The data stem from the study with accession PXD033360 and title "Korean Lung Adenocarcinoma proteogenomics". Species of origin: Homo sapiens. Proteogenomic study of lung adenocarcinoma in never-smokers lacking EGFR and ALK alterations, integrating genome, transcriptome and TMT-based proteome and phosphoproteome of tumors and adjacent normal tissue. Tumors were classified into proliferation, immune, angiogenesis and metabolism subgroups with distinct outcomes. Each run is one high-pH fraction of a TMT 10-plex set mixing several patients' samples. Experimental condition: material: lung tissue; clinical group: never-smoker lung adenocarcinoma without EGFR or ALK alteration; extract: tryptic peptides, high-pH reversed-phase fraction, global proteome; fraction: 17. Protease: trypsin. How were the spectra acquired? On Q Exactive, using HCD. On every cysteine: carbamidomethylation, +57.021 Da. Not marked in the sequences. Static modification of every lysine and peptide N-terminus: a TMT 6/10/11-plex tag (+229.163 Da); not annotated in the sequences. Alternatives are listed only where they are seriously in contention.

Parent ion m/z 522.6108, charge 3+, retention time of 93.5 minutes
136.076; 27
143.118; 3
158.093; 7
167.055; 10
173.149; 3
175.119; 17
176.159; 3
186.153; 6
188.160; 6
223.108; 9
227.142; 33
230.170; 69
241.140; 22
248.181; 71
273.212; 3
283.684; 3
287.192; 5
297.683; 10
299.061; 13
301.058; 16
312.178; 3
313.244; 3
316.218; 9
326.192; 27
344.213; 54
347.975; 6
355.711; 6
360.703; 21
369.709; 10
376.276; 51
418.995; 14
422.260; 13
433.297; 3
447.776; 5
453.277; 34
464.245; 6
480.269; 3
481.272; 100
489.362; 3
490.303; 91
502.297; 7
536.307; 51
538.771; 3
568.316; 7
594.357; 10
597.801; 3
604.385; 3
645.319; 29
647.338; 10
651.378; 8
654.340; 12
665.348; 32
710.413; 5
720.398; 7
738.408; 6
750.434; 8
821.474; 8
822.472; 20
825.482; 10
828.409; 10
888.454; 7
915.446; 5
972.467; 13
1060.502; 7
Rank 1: NHLGSYECK
ID confidence: 99%
Mass error: +2.0 ppm; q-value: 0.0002; Species: Homo sapiens; Measured neutral mass: 1564.811 Da
Marked peaks: {"136.08": "imm(Y)", "230.17": "intact tag", "241.14": "b2^2", "297.68": "b3^2", "316.22": "a1", "326.19": "b4^2", "344.21": "b1", "360.70": "b5-H2O^2", "369.71": "b5^2", "376.28": "y1", "453.28": "a2", "464.25": "b2-NH3", "481.27": "b2", "536.31": "y2", "594.36": "b3", "647.34": "y3-H2O", "651.38": "b4", "665.35": "y3", "710.41": "a5", "720.40": "b5-H2O", "738.41": "b5", "828.41": "y4", "915.45": "y5", "972.47": "y6"}